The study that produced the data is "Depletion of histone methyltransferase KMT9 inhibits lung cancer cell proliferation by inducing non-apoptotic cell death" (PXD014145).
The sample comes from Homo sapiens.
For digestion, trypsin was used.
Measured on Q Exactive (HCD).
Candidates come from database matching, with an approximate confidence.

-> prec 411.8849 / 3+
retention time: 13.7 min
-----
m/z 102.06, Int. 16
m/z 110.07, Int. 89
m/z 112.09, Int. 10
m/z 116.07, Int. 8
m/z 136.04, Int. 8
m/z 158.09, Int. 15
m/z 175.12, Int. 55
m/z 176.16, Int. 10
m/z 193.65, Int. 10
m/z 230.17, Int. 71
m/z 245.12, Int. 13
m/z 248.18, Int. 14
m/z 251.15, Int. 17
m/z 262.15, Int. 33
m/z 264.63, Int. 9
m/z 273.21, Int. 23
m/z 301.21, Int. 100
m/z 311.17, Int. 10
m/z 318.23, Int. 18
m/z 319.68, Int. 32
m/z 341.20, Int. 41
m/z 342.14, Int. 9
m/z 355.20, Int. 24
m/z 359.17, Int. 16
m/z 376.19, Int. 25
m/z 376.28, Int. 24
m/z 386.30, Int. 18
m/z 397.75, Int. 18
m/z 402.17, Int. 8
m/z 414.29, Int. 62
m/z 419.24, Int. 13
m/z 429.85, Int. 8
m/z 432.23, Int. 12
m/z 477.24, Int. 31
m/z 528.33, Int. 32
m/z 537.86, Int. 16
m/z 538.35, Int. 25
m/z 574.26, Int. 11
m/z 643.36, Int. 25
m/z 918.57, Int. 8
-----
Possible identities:
1. [TMT6plex]-AINDNTNSR 0.99
Molecular formula: C46[13C]4H85N16[15N]O19 | Precursor error: +1.3 ppm | Intensity explained: 55% | Backbone bonds with an ion: 8 of 8 | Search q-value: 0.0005 | Organism: Homo sapiens | Neutral mass: 1232.633 Da
Peaks accounted for: 175.12 [y1+]; 262.15 [y2+]; 376.19 [y3+]; 477.24 [y4+]; 301.21 [b1+]; 414.29 [b2+]; 528.33 [b3+]; 643.36 [b4+]; 158.09 [y1-NH3+]; 245.12 [y2-NH3+]; 359.17 [y3-NH3+]; 574.26 [y5-NH3+]; 273.21 [a1+]; 386.30 [a2+]; 112.09 [immonium R-NH3]; 230.17 [whole tag]